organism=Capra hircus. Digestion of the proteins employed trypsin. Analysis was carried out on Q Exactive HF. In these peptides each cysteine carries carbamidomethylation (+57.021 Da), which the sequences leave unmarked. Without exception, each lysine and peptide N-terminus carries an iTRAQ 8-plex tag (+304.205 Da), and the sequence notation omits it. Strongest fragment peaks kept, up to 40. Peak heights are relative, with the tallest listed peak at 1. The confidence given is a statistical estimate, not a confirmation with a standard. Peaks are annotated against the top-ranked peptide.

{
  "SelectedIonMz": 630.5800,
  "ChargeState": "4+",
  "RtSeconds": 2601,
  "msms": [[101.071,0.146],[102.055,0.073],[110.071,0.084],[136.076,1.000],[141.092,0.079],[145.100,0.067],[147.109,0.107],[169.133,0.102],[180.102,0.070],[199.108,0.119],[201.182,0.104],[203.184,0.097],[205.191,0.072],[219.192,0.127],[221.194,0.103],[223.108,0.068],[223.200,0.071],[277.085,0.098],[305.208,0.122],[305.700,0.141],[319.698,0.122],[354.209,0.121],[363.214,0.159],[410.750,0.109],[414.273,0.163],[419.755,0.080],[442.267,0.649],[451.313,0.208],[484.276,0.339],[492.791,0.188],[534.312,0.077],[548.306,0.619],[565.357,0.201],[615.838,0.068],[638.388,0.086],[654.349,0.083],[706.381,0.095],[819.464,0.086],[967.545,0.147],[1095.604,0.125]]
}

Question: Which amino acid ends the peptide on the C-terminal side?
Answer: K, lysine.

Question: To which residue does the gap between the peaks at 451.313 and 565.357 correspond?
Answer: The spacing of 114.044 matches asparagine (N), whose residue mass is 114.043.

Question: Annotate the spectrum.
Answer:
- y1, 451.313
- y2, 565.357
- b1, 442.267
- b3, 638.388
- b3++, 319.698
- b4++, 363.214
- b5++, 419.755
- b6, 967.545
- b6++, 484.276
- b7, 1095.604
- b7++, 548.306
- b4-H2O++, 354.209
- b5-H2O++, 410.750
- a1, 414.273
- int. M[Oxidation]E, 277.085
- imm. Q, 101.071
- imm. E, 102.055
- imm. H, 110.071
- imm. Y, 136.076
- tag ion, 305.208

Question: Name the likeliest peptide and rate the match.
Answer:
- HPVSLEQYLM[Oxidation]EGSYNK | very strong, 99%

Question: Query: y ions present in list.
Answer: y1 and y2.

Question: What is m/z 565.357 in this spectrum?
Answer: m/z 565.357: y2, the last 2 residues (NK), charge 1+.

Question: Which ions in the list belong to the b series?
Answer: b1, b3, b4, b5, b6 and b7.